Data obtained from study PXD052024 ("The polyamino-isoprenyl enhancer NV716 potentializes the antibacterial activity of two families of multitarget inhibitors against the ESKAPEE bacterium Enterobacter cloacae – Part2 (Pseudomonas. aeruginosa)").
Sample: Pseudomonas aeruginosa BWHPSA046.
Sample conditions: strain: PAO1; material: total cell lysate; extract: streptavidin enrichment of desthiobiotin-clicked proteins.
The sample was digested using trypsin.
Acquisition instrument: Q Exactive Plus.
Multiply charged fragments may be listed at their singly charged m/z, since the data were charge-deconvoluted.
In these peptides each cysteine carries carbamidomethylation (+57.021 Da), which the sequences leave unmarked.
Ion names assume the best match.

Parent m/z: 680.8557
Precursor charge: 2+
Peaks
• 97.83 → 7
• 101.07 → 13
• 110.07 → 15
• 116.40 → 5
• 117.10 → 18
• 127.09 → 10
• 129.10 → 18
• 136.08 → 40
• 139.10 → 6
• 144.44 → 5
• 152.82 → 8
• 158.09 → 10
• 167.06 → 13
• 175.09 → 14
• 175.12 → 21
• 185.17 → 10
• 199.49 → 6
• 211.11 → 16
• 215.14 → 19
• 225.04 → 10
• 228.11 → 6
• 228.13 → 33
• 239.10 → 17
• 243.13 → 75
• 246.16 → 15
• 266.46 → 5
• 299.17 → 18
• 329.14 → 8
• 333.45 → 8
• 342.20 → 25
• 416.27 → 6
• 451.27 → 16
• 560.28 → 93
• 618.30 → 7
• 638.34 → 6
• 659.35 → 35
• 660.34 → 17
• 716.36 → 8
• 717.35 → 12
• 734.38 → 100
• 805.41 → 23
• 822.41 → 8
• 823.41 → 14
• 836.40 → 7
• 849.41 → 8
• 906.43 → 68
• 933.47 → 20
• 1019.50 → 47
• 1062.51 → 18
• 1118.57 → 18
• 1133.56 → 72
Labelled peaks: 175.12 [y1], 734.38 [y7], 849.41 [y8], 906.43 [y9], 1019.50 [y10], 1118.57 [y11], 243.13 [b2], 342.20 [b3], 158.09 [y1-NH3], 716.36 [y7-H2O], 717.35 [y7-NH3], 215.14 [a2]
Proposed peptide: IEVIGDSASNTVR
Probability: 99%
Other possibilities: nothing close
Modifications: none | Monoisotopic mass: 1359.6994 Da | Explained intensity: 38% | Cleavages seen: 6 of 12 | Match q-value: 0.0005 | Measured neutral mass: 1359.697 Da | Residues whose order the peaks leave open: I1-E2, S7-V12